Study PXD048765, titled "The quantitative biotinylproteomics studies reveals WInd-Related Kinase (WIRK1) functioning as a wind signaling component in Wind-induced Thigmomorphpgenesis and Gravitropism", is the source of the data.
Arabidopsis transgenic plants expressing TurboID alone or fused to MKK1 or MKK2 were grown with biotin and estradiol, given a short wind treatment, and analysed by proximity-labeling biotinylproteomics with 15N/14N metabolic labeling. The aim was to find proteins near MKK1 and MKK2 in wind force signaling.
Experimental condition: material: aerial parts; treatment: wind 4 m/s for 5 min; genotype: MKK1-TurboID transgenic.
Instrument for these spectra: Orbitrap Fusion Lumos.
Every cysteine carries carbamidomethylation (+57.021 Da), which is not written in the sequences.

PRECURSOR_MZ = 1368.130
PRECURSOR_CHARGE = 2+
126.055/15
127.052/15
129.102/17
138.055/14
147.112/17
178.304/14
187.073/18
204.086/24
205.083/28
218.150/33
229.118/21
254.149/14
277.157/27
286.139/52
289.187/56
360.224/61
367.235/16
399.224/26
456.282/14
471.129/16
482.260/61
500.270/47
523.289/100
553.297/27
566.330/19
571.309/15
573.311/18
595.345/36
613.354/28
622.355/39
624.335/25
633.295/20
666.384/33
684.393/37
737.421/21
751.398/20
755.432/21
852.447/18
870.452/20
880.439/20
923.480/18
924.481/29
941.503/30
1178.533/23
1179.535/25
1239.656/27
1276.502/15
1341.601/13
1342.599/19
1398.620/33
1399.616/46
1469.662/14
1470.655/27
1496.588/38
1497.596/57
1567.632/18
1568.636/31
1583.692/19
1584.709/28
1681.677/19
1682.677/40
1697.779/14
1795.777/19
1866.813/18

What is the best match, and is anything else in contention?
DLGLTLAADALNAGYNS[Phospho]DEEVYAAAK (0.99)

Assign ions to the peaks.
y5	523.289
b5-H2O	482.260
y4	360.224
y13 M+1	1497.596
y3	289.187
b3	286.139
b5	500.270
y13-H3PO4 M+1	1399.616
y6	622.355
y13	1496.588
b7	684.393
b6-H2O	595.345
b7-H2O	666.384
y2	218.150
y13-H3PO4	1398.620
y14 M+1	1568.636
b10	941.503
b6	613.354
y15-H3PO4 M+1	1584.709
b13	1239.656
b4	399.224
y11-H3PO4 M+1	1179.535
y11-H3PO4	1178.533
b8-H2O	737.421
b8	755.432
b2	229.118
y7	751.398
b9	870.452
y8	880.439
y12-H3PO4 M+1	1342.599
y15-H3PO4	1583.692
y15	1681.677
y14	1567.632
b10-H2O	923.480
b9-H2O	852.447
int(AD)	187.073
y1	147.112
y1-H2O	129.102
y11	1276.502
y14-H3PO4	1469.662
y12-H3PO4	1341.601